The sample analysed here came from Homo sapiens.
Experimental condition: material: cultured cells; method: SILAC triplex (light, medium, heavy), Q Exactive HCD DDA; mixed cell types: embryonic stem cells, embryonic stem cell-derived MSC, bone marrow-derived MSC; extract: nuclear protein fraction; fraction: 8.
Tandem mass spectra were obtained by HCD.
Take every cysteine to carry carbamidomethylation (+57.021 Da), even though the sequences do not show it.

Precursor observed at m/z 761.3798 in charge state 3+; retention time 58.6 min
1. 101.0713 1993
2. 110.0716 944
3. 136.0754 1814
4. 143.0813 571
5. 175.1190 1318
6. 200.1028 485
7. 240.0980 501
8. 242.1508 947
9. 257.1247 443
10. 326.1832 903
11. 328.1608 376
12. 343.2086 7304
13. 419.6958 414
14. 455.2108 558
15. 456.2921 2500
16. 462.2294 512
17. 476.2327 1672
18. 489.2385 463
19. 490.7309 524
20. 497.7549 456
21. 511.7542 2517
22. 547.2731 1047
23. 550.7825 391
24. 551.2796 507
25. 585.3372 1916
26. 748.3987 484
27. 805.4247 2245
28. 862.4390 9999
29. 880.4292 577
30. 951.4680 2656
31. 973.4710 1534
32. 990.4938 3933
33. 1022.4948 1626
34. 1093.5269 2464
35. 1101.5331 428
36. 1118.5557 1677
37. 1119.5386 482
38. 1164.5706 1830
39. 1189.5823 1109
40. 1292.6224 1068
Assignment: IQQQHSSAAAAAQQGGYEIPAR [secure, 99%]
Modifications: none
Elemental formula: C96H152N32O33
Monoisotopic mass: 2281.1200 Da
Precursor mass error: -1.0 ppm
Matched intensity: 94%
Bonds covered: 14 of 21
Protein match: Kinesin light chain 1 (KLC1, Q07866)
Fragment ions: 101.07 = imm(Q); 110.07 = imm(H); 136.08 = imm(Y); 143.08 = AA internal; 175.12 = y1; 200.10 = AQ internal; 242.15 = b2; 257.12 = QQ internal; 326.18 = y3-17; 328.16 = AQQ internal; 343.21 = y3; 456.29 = y4; 476.23 = b9(2+); 511.75 = b10(2+); 547.27 = b11(2+); 550.78 = y10-18(2+); 551.28 = y10-17(2+); 585.34 = y5; 748.40 = y6; 805.42 = y7; 862.44 = y8; 880.43 = b8; 951.47 = b9; 973.47 = y9-17; 990.49 = y9; 1022.49 = b10; 1093.53 = b11; 1101.53 = y10-17; 1118.56 = y10; 1164.57 = b12; 1189.58 = y11; 1292.62 = b13